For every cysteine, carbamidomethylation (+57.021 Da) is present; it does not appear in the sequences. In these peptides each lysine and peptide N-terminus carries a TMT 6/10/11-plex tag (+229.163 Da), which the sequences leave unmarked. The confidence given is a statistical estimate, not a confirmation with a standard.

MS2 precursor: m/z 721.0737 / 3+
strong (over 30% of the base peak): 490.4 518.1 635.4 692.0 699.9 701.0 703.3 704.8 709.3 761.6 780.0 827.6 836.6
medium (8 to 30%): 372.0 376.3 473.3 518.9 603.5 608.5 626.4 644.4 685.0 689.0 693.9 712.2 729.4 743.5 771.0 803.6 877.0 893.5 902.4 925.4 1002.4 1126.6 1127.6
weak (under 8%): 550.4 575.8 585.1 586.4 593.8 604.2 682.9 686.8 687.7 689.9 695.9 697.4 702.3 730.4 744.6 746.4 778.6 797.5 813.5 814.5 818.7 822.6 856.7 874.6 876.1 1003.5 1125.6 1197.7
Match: HM(ox)IGLQSSSTLGTLNK
Conf.: 99%
Theoretical neutral mass: 2160.1978 Da
Share of listed intensity explained: 62%
Neutral mass: 2160.199 Da
What each peak is: {"y1": 376.3, "y2": 490.4, "y3": 603.5, "y4": 704.8, "y5": 761.6, "y6": 874.6, "y11^2": 682.9, "b5": 797.5, "b6": 925.4, "b8^2": 550.4, "b9^2": 593.8, "b10^2": 644.4, "b11^2": 701.0, "b12^2": 729.4, "b13^2": 780.0, "b14^2": 836.6, "b15^2": 893.5, "y2-NH3": 473.3, "y3-NH3": 586.4, "y5-H2O": 743.5, "y6-H2O": 856.7, "b10-H2O^2": 635.4, "b11-H2O^2": 692.0, "b13-H2O^2": 771.0, "b14-H2O^2": 827.6}

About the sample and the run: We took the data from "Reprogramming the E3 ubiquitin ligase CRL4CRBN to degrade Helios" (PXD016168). The sample comes from Homo sapiens. Conditions of this sample: run type: fraction series; strain: Jurkat; material: cells; health: T-cell acute lymphoblastic leukemia cell line; time: 4 hours; tmt channels: vehicle (DMSO) x3, ALV1 1 µM, ALV2 1 µM; fraction: 17. Digestion enzyme: trypsin. The peptide ions were fragmented by CID; the mass spectrometer was Orbitrap Fusion Lumos. MS2 resolution: low (0.5 m/z tolerance).